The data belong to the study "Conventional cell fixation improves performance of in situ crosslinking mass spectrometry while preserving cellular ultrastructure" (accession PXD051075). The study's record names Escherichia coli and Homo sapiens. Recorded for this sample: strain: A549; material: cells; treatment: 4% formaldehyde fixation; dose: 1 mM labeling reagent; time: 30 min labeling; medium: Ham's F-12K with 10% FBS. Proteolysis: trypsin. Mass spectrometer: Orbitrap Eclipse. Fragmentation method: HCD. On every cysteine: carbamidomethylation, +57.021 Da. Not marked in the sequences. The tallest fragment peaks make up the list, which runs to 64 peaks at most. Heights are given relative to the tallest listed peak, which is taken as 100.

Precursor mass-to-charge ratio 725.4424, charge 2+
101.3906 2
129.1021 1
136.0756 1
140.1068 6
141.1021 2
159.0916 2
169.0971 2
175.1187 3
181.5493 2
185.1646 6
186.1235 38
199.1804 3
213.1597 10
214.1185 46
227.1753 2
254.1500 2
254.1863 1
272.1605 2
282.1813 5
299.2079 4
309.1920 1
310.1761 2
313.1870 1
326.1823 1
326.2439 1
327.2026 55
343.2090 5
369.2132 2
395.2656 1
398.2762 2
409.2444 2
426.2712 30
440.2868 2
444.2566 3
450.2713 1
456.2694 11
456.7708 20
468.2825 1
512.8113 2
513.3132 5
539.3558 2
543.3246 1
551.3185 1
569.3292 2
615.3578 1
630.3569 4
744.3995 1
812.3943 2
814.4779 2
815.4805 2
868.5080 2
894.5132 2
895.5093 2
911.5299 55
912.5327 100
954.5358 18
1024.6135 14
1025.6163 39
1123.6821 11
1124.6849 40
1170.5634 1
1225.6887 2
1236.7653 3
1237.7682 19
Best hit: NVIVIPK(prop)SVTPAR
How sure: 0.90
Competing matches: n/a
Backbone bonds with an ion: 10 of 12; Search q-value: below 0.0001; Protein match: Aldo-keto reductase family 1 member B10 (AKR1B10, O60218); Protein positions: 257-269; Precursor neutral mass: 1448.870 Da; Residues the ladder does not order: N1-V2, P11-A12
Peak annotations:
141.1021: internal-PA-CO
169.0971: internal-PA
175.1187: y1
185.1646: internal-VI-CO
186.1235: a2
213.1597: internal-VI
214.1185: b2
254.1500: internal-K(prop)S-H2O
254.1863: internal-PK(prop)-CO
272.1605: internal-K(prop)S
282.1813: internal-PK(prop)
299.2079: a3
309.1920: b3-H2O
310.1761: b3-NH3
326.1823: y3-NH3
326.2439: internal-IVI
327.2026: b3
343.2090: y3
369.2132: internal-PK(prop)S
395.2656: internal-IPK(prop)
398.2762: a4
409.2444: b4-NH3
426.2712: b4
444.2566: y4
456.2694: y8++
468.2825: internal-PK(prop)SV
512.8113: y9++
539.3558: b5
543.3246: y5
569.3292: internal-PK(prop)SVT
630.3569: y6
814.4779: y7
911.5299: y8
1024.6135: y9
1123.6821: y10
1236.7653: y11